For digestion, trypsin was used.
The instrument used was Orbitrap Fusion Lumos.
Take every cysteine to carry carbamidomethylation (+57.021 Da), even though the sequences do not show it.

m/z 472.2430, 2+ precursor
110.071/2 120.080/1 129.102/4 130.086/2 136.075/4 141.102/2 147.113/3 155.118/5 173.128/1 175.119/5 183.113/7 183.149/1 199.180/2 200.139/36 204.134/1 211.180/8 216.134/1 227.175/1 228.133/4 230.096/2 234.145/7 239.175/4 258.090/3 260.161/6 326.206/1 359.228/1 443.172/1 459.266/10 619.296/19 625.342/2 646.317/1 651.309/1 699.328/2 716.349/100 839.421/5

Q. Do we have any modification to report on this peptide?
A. Negative.

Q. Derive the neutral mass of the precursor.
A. 942.471 Da. Working: subtract the proton mass 1.00728 from the m/z, then multiply by 2.

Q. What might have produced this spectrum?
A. NLPCANVR
Probability correct: 95%

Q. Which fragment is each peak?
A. y6+ (716.35); a2+ (200.14); y5+ (619.30); y4+ (459.27); y1+ (175.12); b2+ (228.13); int. PC (258.09); int. PC-CO (230.10); y6-NH3+ (699.33); int. PCAN (443.17)